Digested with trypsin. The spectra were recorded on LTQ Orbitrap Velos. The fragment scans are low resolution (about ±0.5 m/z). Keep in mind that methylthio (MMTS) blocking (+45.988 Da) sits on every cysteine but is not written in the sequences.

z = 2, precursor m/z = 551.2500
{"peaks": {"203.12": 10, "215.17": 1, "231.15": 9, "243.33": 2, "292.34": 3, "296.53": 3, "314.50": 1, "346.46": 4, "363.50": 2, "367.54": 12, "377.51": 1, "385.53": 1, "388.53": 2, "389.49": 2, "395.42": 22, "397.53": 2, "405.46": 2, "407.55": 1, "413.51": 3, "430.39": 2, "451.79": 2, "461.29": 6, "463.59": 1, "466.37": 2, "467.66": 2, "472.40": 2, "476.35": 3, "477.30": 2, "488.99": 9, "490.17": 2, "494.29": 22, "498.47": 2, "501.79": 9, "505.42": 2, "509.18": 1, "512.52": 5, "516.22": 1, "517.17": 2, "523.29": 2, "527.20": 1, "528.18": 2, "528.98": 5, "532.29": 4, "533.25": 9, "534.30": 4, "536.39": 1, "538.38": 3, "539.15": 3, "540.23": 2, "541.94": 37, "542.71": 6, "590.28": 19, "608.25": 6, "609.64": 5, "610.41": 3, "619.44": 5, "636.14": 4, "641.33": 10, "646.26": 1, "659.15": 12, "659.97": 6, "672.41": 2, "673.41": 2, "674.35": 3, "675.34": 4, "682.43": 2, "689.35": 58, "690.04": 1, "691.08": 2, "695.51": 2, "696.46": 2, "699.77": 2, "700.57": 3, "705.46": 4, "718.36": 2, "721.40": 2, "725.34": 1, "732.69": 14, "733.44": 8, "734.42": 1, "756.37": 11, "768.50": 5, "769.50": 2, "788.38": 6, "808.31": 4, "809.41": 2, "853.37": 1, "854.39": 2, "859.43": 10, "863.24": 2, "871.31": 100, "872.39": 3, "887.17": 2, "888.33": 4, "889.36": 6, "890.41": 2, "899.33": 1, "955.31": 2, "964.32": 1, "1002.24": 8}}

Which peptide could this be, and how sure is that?
1) VMDDFPSYK (confidence 0.99)

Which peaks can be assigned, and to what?
494.29 y4 | 641.33 y5 | 756.37 y6 | 871.31 y7 | 501.79 y8++ | 231.15 b2 | 461.29 b4 | 608.25 b5 | 476.35 y4-H2O | 854.39 y7-NH3 | 590.28 b5-H2O | 203.12 a2 | 541.94 parent-H2O++ | 872.39 y7 M+1

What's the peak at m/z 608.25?
The m/z 608.25 peak is b5, meaning the first 5 residues (VMDDF), charge 1+.

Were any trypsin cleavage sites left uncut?
None present.

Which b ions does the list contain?
b2, b4 and b5.

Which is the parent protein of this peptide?
Peptidase C1A papain C-terminal domain-containing protein (BEMITA_LOCUS3461, A0A9P0A6B7), residues 264 to 272; number of other genes with the same peptide: 1.